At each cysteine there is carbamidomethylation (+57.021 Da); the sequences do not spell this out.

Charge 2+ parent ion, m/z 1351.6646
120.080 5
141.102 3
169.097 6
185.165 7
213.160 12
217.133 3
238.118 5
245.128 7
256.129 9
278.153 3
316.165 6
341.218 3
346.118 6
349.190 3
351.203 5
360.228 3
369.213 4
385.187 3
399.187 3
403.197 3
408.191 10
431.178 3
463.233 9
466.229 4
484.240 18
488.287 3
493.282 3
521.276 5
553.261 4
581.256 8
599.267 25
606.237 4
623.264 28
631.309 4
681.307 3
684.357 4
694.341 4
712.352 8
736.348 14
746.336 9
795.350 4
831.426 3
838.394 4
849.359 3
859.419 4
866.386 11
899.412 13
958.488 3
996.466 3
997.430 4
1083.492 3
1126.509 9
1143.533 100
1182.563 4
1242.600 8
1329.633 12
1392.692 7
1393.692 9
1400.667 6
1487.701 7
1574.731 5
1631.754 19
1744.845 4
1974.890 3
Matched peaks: none made
Proposed peptide: no confident match
Observed mass: 2701.315 Da

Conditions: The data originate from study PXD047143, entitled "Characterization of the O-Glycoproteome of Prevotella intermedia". Sample species: Prevotella intermedia ATCC 25611 = DSM 20706. Recorded for this sample: strain: ATCC 25611. The enzyme used for digestion was trypsin. Instrument for these spectra: Orbitrap Fusion Lumos.